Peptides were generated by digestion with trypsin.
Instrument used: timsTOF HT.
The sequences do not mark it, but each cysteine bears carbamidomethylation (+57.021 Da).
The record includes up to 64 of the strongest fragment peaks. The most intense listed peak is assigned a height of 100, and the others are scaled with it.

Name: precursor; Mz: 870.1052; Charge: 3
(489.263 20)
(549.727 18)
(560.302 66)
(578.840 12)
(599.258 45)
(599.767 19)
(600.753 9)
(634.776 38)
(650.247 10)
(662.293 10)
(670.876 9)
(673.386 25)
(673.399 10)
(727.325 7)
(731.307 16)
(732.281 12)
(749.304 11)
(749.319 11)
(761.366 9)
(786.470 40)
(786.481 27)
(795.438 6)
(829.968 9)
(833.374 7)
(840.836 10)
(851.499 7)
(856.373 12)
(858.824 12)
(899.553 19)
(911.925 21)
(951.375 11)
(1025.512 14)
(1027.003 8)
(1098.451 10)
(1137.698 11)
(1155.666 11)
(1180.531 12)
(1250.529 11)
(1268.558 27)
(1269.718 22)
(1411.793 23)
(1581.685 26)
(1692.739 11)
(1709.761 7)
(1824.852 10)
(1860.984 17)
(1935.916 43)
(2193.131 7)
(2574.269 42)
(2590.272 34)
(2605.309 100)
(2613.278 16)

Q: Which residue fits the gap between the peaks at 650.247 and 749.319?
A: A difference of 99.072 is observed; it matches valine (V), residue mass 99.068.

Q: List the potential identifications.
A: QSMSTDVSDFVAANQQILIAN[Deamidated]GLGK 0.90

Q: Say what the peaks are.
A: 489.263: y5, 560.302: y6, 673.386: y7, 786.470: y8, 899.553: y9, 1155.666: y11, 1269.718: y12, 670.876: y13++, 1411.793: y14, 650.247: b6, 749.319: b7, 951.375: b9, 1098.451: b10, 1268.558: b12, 1581.685: b15, 1709.761: b16, 1935.916: b18, 731.307: b7-H2O, 732.281: b7-NH3, 1250.529: b12-H2O, 1692.739: b16-NH3

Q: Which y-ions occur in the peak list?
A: y5, y6, y7, y8, y9, y11, y12, y13 and y14.

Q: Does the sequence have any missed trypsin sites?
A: Zero missed sites.

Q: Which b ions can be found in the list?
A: b6, b7, b9, b10, b12, b15, b16 and b18.

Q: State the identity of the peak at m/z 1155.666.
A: m/z 1155.666 corresponds to y11, i.e. the last 11 residues (QQILIANGLGK), charge 1+.